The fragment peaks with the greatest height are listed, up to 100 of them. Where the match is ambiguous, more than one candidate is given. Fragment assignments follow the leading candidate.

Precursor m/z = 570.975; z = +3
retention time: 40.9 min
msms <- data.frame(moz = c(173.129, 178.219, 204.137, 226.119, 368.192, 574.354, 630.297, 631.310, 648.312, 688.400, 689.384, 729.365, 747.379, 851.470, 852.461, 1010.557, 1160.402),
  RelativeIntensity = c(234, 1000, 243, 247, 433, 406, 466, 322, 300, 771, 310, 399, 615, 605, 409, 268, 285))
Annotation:
y2+ +GK	204.137
y6+	574.354
y7+ +N	688.400
y8+ +Y	851.470
b6+	648.312
b7+ +V	747.379
b6-H2O+	630.297
b7-H2O+	729.365
Assignment: TPYNATVLYNGTLVGK
Probability correct: 0.90
Modifications: none; Matched intensity: 52%; Bond coverage: 6 of 15; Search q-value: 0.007; Residues whose order the peaks leave open: T1-T6, G11-V14, G15-K16

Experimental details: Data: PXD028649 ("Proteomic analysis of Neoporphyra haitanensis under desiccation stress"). Organism(s): Pyropia haitanensis. Freeze-dried thalli lysed in SDT buffer, acetone-precipitated, trypsin-digested, desalted; peptides fractionated and analysed by nano-LC (Easy-nLC 1200, PepMap C18) MS/MS on an Orbitrap Fusion Lumos; label-free quantification. Sample details: material: thalli; treatment: hydrated (control). Enzyme: trypsin. The mass spectrometer used was Orbitrap Fusion Lumos, with HCD as the fragmentation method.